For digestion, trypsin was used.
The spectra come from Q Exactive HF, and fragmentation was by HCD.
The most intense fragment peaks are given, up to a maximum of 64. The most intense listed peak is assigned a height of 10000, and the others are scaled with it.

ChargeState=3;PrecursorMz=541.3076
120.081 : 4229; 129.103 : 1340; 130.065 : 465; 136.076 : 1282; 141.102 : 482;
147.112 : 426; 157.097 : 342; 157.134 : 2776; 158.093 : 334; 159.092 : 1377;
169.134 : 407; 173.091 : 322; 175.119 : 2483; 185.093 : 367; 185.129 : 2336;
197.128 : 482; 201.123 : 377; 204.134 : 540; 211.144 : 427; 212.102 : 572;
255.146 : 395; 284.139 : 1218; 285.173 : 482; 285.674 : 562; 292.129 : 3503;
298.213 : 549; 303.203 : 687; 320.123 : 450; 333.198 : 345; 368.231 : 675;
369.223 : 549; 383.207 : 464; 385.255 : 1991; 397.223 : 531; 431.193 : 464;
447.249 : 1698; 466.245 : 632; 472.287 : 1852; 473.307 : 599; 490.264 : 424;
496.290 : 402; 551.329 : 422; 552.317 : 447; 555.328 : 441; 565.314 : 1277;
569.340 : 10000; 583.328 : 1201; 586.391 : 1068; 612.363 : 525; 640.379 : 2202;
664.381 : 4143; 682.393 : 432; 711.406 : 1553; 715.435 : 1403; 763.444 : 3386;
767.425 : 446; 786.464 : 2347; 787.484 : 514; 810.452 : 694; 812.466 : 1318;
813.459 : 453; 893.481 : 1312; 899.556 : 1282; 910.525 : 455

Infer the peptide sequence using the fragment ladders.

The precursor's neutral mass is 1620.901 Da, given m/z 541.3076 and charge 3+.

y-ion series, C-terminus onward, starting at 19.018 (water plus a proton):
y1 175.119: +156.101 = R
y3 385.255: +210.136 = possibly L/I + P
y4 472.287: +87.032 = S
y5 569.340: +97.053 = P
y6 640.379: +71.039 = A
y7 711.406: +71.027 = A
y8 812.466: +101.060 = T
From: last y ion; to: whole peptide (MH+); difference: 809.44 = a stretch of undetermined residues

b series | from N-terminus | start H+ (1.007):
b2 197.128: +196.121 = possibly P + V
b3 383.207: +186.079 = W
b4 496.290: +113.083 = L/I
b5 583.328: +87.038 = S
b6 682.393: +99.065 = V
b7 810.452: +128.059 = Q

Combined: <196.121>WLSVQTAAPS<210.136>R. These steps give only the mass of each gap. L = Leu or Ile.

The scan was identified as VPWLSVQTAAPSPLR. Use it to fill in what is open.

- VP: calculated 196.121, observed 196.121
- PL: calculated 210.137, observed 210.136
Whole peptide: calculated 1620.899 Da, measured 1620.901.

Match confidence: 99%
Annotation:
ion	m/z
y1	175.119
y3	385.255
y4	472.287
y5	569.340
y5^2	285.173
y6	640.379
y7	711.406
y8	812.466
b2	197.128
b3	383.207
b4	496.290
b5	583.328
b6	682.393
b7	810.452
y1-NH3	158.093
y3-NH3	368.231
y5-H2O	551.329
y5-NH3	552.317
b5-H2O	565.314
b6-H2O	664.381
b8-H2O	893.481
a2	169.134
a5	555.328
int. PS-CO	157.097
int. TA	173.091
int. PS	185.093
int. LS	201.123
int. PL	211.144
int. PW	284.139
int. PWL	397.223
immonium W	159.092